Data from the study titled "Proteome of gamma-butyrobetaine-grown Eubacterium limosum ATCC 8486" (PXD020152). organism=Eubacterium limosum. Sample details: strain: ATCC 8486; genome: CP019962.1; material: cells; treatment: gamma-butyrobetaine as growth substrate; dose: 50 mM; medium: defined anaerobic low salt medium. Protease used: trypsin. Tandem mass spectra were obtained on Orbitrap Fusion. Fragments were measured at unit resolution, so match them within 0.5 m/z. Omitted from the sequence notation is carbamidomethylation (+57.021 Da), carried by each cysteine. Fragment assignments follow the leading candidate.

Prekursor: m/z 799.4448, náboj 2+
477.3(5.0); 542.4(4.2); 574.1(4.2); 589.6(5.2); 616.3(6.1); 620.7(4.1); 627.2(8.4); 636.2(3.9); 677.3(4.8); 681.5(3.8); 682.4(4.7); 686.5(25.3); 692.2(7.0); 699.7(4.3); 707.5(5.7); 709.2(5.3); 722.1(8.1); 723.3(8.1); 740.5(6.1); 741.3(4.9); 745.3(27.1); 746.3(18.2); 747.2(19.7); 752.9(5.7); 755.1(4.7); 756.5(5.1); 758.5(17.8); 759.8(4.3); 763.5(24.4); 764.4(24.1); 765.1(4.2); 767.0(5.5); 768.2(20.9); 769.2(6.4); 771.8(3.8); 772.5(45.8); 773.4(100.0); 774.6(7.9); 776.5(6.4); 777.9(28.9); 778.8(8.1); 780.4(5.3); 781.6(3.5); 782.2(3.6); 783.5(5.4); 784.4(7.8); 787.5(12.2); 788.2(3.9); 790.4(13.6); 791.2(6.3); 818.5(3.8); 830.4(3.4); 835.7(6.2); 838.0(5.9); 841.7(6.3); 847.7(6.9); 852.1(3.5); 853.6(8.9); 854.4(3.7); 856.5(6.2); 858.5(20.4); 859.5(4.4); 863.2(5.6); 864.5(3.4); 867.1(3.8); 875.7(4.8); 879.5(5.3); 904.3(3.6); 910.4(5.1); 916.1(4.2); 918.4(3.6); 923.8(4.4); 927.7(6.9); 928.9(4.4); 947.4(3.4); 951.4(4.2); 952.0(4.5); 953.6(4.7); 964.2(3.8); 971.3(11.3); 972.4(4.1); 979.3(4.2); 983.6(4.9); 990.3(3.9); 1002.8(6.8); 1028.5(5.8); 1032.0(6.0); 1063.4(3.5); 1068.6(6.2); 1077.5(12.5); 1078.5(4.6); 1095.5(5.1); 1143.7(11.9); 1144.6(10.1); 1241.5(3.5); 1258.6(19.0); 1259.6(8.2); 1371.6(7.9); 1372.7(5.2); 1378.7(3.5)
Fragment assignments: 616.3 (y5), 745.3 (y6 +E), 858.5 (y7 +I), 971.3 (y8 +L), 1028.5 (y9 +G), 1143.7 (y10 +D), 1258.6 (y11 +D), 1371.6 (y12 +I), 686.5 (y12^2+), 627.2 (b6), 740.5 (b7 +L), 853.6 (b8 +I), 1095.5 (b10 +EL), 1241.5 (y11-NH3), 1077.5 (b10-H2O), 790.4 (precursor-H2O^2+), 854.4 (b8 isotope), 859.5 (y7 isotope), 972.4 (y8 isotope), 1078.5 (b10-H2O isotope), 1144.6 (y10 isotope), 1259.6 (y11 isotope), 1372.7 (y12 isotope)
Putative IDs:
* ILIDDGLIELNVDR (99%)
Mods: none
Formula: C70H120N18O24
Monoisotopic mass: 1596.8723 Da
Share of listed intensity explained: 26%
Backbone bonds with an ion: 9 of 13
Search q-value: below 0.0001
Order taken from the database: N11-R14